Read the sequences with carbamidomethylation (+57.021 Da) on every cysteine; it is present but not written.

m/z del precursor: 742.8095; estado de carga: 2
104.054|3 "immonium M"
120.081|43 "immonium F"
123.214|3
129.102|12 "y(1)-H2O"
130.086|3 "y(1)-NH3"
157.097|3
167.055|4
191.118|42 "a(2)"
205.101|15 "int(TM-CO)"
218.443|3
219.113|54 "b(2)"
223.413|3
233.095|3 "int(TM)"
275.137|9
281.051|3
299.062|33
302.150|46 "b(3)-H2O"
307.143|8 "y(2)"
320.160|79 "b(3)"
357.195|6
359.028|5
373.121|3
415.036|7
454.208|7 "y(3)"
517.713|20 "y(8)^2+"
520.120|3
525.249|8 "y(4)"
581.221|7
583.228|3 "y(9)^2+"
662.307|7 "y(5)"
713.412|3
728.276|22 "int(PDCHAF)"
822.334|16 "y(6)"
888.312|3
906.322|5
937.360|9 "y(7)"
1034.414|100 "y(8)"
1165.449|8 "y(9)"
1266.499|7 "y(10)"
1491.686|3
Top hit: AFTMPDCHAFCK
Match probability: 99%
PTMs: only the fixed ones
Molecular formula: C64H93N17O18S3
Precursor error: -0.1 ppm
Intensity explained: 83%
Cleavages seen: 9 of 11
Protein match: Threonine--tRNA ligase (thrS, A0A060HL75)
Taxon: Nitrososphaera viennensis
Neutral mass: 1483.604 Da
Residues the ladder does not order: A1-F2, C11-K12

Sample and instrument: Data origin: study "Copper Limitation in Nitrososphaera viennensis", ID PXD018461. The material is from Nitrososphaera viennensis EN76. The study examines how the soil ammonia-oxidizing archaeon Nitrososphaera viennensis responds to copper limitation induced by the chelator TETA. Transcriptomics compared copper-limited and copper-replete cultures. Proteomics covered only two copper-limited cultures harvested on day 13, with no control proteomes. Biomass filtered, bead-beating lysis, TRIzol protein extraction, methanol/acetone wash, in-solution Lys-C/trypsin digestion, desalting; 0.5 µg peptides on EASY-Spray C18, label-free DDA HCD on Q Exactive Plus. Recorded for this sample: strain: EN76; material: cells; treatment: copper limitation (TETA chelator); time: 13 days; extract: TRIzol protein extract. Digestion protease: trypsin. What were the spectra measured on? Q Exactive Plus. Fragments with a clear isotope pattern were recalculated as singly charged ions.